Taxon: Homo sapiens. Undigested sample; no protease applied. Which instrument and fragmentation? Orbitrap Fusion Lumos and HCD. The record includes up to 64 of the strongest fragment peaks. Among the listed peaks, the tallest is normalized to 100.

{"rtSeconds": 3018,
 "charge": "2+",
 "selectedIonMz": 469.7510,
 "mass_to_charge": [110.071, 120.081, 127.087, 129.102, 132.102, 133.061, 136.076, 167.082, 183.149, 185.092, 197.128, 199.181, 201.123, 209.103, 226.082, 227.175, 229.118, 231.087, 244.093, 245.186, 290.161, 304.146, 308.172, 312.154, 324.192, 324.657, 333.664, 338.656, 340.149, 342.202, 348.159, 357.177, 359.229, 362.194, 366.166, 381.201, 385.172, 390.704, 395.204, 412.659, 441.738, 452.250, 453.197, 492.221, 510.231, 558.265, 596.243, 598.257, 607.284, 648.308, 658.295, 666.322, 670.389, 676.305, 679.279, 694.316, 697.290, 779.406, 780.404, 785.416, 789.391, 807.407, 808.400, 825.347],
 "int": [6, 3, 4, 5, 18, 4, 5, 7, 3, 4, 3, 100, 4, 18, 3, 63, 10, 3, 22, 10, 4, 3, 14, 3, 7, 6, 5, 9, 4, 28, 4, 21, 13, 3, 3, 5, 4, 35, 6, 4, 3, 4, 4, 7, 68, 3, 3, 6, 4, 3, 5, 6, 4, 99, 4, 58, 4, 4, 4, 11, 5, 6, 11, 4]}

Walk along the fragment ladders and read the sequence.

The neutral mass calculated from the precursor m/z 469.7510 and charge 2+ is 937.487 Da.

From a start of one proton (1.007), the b ions read from the N-terminal end:
b2 209.103: +208.096 = a mass that would fit A + H
b3 308.172: +99.069 = V
b4 395.204: +87.032 = S
b5 510.231: +115.027 = D
b6 607.284: +97.053 = P
b7 694.316: +87.032 = S
b8 807.407: +113.091 = L/I
Interval from the last b ion to the full peptide (MH+ less H2O): 113.08 = L/I

These steps get as far as [208.096 Da]VSDPSLL, leaving the gaps open. L = Leu or Ile.

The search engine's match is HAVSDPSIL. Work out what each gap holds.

HA weighs 208.096, for the gap of 208.096.
Total: 937.487 Da calculated, 937.487 Da from the precursor.

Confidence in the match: very strong
Peak annotations: 110.071 H immonium, 132.102 y_1, 167.082 int. PS-H2O, 185.092 int. PS, 201.123 int. SI, 209.103 b_2, 227.175 y_2-H2O, 245.186 y_2, 290.161 b_3-H2O, 304.146 b_6(2+), 308.172 b_3, 338.656 b_7-H2O(2+), 395.204 b_4, 492.221 b_5-H2O, 510.231 b_5, 607.284 b_6, 666.322 a_7, 676.305 b_7-H2O, 694.316 b_7, 779.406 a_8, 789.391 b_8-H2O, 807.407 b_8